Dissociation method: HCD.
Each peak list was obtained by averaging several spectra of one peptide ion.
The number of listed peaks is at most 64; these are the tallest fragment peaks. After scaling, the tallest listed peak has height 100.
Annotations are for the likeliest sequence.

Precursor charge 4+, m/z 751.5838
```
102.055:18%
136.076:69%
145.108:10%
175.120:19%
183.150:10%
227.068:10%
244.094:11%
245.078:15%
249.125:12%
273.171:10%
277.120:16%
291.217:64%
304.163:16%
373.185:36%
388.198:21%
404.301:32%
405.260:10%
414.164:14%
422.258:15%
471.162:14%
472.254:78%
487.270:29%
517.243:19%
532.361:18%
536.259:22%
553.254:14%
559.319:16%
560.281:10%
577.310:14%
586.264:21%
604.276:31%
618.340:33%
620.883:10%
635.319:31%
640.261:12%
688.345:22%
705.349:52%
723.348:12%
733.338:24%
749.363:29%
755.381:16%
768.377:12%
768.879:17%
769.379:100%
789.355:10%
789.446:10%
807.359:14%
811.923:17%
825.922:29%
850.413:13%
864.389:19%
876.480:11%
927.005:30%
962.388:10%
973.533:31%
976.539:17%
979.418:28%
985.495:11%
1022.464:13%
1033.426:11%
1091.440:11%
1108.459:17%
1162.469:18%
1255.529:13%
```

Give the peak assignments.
{"175.120": "y1 +R", "304.163": "y2 +E", "471.162": "y3 +S(+79.97)", "273.171": "b1 +(+144.10)-Q", "388.198": "b2 +D", "517.243": "b3 +E", "604.276": "b4 +S", "850.413": "b6 +FV", "1022.464": "b8 +GD", "705.349": "b10++ +K(+144.10)D", "769.379": "b11++ +Q", "825.922": "b12++ +I", "373.185": "y3-H3PO4", "472.254": "y4-H3PO4", "635.319": "y5-H3PO4", "749.363": "y6-H3PO4", "864.389": "y7-H3PO4", "979.418": "y8-H3PO4", "1108.459": "y9-H3PO4", "1255.529": "y10-H3PO4", "586.264": "b4-H2O", "733.338": "b5-H2O", "227.068": "DE-H2O internal", "244.094": "DQ internal", "245.078": "DE internal", "249.125": "FE-CO internal", "277.120": "FE internal", "560.281": "GDK(+144.10)D internal", "102.055": "Imm-E", "136.076": "Imm-Y", "145.108": "tag ion"}

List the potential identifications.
{"(+144.10)-QDESFVGDK(+144.10)DQIFEDDNYVS(+79.97)ER": 0.99}

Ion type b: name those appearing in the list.
b1, b2, b3, b4, b6, b8, b10, b11 and b12.

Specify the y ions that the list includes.
y1, y2 and y3.

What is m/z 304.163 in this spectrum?
The m/z 304.163 peak is y2, meaning the last 2 residues (ER), charge 1+.